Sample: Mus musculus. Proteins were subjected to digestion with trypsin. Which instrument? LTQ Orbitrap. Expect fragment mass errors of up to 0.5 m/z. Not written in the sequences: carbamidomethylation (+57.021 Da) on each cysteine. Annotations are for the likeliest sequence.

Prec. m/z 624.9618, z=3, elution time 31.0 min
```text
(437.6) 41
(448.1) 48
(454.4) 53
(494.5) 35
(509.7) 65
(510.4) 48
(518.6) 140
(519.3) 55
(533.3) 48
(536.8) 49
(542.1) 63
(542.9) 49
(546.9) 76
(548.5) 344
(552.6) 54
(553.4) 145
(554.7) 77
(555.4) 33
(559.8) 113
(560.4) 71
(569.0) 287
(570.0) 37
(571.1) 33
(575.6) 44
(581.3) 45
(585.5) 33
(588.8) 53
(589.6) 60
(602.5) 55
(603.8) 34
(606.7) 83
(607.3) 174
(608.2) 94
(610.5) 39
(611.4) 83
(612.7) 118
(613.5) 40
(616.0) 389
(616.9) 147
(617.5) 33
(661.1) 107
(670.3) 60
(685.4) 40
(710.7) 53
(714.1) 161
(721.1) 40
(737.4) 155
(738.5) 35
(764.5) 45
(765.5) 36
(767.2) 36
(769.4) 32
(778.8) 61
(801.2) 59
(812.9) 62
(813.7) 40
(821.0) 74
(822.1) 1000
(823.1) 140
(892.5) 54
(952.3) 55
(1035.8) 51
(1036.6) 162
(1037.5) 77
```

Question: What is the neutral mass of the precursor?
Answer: 1871.864 Da, obtained as 3 × (m/z − 1.00728).

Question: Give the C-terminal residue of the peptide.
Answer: R (arginine).

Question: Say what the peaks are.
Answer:
ion	m/z
y4+	553.4
y6+ +IA	737.4
y12++	714.1
y14++ +SE	822.1
y14+++	548.5
b7+	801.2
b10++ +PTH	569.0
b12++ +IA	661.1
y5-NH3+	607.3
b10-H2O++	559.8
y6+ iso1	738.5

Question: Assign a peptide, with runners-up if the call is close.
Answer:
1. TESEGHCPTHIAVLCR(+6) [0.99]